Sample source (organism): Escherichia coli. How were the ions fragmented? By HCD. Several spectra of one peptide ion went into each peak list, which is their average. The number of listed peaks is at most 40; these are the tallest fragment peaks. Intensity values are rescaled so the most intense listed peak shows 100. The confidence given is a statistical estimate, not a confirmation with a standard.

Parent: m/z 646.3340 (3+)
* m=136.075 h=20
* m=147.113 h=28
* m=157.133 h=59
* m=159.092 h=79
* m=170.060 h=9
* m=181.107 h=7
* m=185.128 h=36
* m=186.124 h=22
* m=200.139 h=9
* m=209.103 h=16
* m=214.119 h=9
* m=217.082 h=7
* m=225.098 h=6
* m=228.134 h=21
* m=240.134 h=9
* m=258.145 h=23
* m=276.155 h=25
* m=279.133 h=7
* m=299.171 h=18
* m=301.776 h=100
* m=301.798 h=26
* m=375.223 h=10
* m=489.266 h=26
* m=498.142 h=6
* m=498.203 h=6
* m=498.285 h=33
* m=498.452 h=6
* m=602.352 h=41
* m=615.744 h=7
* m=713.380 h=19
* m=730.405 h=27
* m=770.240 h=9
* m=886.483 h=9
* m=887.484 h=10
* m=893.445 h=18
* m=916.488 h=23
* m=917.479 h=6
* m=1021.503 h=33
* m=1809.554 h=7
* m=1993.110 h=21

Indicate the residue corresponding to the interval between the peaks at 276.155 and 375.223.
It works out to 99.068, which fits valine (V) (residue mass 99.068).

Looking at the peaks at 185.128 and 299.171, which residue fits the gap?
The observed gap, 114.043, agrees with the residue mass of asparagine (N), 114.043.

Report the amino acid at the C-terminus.
K, that is, lysine.

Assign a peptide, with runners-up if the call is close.
LANVAHSAEQWQLNVEK - very strong

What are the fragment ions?
y1	147.113
a2	157.133
imm W	159.092
internal-AH-CO	181.107
b2	185.128
internal-NV-CO	186.124
internal-LN-CO	200.139
internal-AH	209.103
internal-NV	214.119
internal-HS	225.098
internal-LN	228.134
y2-H2O	258.145
y2	276.155
b3	299.171
y3	375.223
y4	489.266
y5	602.352
y6-NH3	713.380
y6	730.405
b9	893.445
y7	916.488
y7 isotope	917.479
b10	1021.503

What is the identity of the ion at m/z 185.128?
m/z 185.128, ion b2, the first 2 residues (LA), charge 1+.